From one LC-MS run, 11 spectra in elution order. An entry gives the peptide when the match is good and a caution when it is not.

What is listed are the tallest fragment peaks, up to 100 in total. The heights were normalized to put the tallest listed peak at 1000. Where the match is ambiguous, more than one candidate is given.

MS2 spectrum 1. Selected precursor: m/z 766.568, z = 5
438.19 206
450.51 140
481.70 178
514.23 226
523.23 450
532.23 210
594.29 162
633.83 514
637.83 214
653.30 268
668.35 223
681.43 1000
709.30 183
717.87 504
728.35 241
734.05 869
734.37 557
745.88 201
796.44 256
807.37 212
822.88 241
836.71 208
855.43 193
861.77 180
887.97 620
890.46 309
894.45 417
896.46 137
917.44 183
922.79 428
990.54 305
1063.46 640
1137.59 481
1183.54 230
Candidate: SPQNSHSHSTPSSSVRPNS[Phospho]PSPTALAFGDHPIVQPK (prob. 50%); or SPQNSHSHSTPSS[Phospho]SVRPNSPSPTALAFGDHPIVQPK (prob. 10%); or SPQNSHSHSTPSSS[Phospho]VRPNSPSPTALAFGDHPIVQPK (prob. 10%); or SPQNSHSHSTPS[Phospho]SSVRPNSPSPTALAFGDHPIVQPK (prob. 10%)
The doubt is over which residue is modified.
Peak assignments under the best match: 438.19 = b8^2, 481.70 = b9^2, 514.23 = b5, 523.23 = b10-H2O^2, 532.23 = b10^2, 681.43 = y6, 836.71 = b24^3, 887.97 = y17^2, 890.46 = y25^3, 922.79 = y26^3, 990.54 = y9, 1063.46 = b10, 1137.59 = y10

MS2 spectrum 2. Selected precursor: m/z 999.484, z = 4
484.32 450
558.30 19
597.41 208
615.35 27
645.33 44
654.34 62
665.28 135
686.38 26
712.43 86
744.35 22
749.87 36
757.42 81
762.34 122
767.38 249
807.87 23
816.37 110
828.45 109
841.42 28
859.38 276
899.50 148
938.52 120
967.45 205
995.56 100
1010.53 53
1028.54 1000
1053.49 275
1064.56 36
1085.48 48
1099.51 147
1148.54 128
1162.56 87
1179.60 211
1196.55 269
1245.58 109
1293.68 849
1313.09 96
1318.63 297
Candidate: unidentified

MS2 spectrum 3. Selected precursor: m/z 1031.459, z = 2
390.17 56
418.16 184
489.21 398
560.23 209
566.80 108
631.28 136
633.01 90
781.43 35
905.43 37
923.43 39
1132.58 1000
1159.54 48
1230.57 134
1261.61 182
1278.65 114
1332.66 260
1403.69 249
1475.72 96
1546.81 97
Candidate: unknown

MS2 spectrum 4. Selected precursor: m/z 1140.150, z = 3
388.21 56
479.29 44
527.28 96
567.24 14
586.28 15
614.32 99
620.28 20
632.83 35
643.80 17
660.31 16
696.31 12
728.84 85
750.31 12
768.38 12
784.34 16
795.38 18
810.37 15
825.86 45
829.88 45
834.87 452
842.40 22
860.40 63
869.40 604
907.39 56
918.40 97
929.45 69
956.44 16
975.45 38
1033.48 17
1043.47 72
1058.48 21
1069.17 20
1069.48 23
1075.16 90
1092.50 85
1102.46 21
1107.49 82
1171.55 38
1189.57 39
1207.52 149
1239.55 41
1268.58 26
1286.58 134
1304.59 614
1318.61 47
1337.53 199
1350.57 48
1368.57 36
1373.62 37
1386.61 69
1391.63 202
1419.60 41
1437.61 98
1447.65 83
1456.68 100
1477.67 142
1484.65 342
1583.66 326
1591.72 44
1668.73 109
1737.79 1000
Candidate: C[Carbamidomethyl]PLSSSSLEIPDDFGGRS[Phospho]EDPRDFYNSYK (prob. 70%); or C[Carbamidomethyl]PLSSSSLEIPDDFGGRSEDPRDFYNS[Phospho]YK (prob. 10%)
The doubt is over which residue is modified.
Peak assignments under the best match: 586.28 = y9-H2O^2, 643.80 = y10-H2O^2, 829.88 = y13-H3PO4^2, 907.39 = y14^2, 918.40 = y7-H2O, 1092.50 = y8, 1107.49 = p-H3PO4^3, 1171.55 = b11, 1189.57 = y9, 1268.58 = b12-H2O, 1286.58 = b12, 1304.59 = y10, 1350.57 = y22^2, 1437.61 = y24^2

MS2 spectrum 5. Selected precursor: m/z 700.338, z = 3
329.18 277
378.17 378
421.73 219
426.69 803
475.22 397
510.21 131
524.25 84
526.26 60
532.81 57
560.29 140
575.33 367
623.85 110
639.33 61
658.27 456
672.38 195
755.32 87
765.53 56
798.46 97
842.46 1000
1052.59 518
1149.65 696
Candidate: GPRT[Phospho]PS[Phospho]PPPPIPEDIALGK (prob. 90%)
Peak assignments: 378.17 = b7-H3PO4^2, 421.73 = y8^2, 426.69 = b8-H3PO4^2, 475.22 = b9-H3PO4^2, 575.33 = y11^2, 623.85 = y12^2, 639.33 = int PEDIAL, 658.27 = b6-H3PO4, 672.38 = y13^2, 755.32 = b7-H3PO4, 842.46 = y8, 1052.59 = y10, 1149.65 = y11

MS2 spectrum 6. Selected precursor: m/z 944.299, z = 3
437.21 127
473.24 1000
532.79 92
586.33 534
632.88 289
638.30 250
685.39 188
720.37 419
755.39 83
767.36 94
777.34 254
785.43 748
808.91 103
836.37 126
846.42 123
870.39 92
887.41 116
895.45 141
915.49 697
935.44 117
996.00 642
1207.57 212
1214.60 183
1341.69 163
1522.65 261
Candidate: not identified

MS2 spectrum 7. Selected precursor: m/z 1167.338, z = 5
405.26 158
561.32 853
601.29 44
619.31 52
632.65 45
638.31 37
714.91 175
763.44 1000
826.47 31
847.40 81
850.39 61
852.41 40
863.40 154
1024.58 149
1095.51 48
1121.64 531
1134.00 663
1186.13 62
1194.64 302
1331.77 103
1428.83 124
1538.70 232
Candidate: unknown

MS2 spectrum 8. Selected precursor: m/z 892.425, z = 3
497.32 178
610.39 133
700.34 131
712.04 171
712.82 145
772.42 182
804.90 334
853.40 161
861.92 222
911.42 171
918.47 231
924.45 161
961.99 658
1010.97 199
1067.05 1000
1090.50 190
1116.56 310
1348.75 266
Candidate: no reliable match

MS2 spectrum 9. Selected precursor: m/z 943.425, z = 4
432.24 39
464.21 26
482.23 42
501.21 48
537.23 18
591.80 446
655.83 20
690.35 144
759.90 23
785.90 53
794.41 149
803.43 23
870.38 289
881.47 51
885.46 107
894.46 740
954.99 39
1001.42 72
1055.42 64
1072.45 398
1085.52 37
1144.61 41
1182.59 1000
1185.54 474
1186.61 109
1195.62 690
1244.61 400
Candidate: HNLFEDNMALPS[Phospho]ESVS[Phospho]SLTDLKPPTGSNQASPAR (prob. 10%); or HNLFEDNMALPS[Phospho]ESVSS[Phospho]LTDLKPPTGSNQASPAR (prob. 10%); or HNLFEDNMALPSES[Phospho]VSS[Phospho]LTDLKPPTGSNQASPAR (prob. 10%); or HNLFEDNMALPSES[Phospho]VS[Phospho]SLTDLKPPTGSNQASPAR (prob. 10%)
The doubt is over which residue is modified.
Peak assignments under the best match: 501.21 = b8^2, 591.80 = y12^2, 655.83 = y13^2, 870.38 = b7, 954.99 = y19-H3PO4^2, 1001.42 = b8, 1055.42 = b9-NH3, 1072.45 = b9, 1085.52 = y11, 1182.59 = y12, 1185.54 = b10, 1244.61 = y24-H3PO4^2

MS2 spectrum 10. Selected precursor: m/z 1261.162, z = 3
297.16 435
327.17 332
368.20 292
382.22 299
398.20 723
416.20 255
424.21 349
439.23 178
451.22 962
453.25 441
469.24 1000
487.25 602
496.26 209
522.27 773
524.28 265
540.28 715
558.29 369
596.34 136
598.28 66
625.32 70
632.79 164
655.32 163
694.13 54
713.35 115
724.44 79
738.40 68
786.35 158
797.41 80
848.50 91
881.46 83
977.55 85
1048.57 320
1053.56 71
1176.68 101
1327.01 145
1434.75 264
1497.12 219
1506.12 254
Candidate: no peptide assigned

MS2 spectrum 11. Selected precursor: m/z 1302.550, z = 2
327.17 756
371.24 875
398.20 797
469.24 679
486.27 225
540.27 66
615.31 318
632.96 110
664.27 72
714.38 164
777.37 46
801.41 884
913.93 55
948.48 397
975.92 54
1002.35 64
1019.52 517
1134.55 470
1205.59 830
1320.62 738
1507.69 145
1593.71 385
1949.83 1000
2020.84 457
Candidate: no reliable match

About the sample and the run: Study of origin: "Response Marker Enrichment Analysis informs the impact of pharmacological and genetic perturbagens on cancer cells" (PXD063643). Source species: Homo sapiens. Recorded for this sample: strain: HL-60; material: acute myeloid leukaemia cell line cells; health: acute myeloid leukaemia; treatment: cytarabine; dose: 2 µM; time: 2 h; extract: phosphopeptide enrichment (TiO2). The proteins had been digested by trypsin. Recorded on Q Exactive.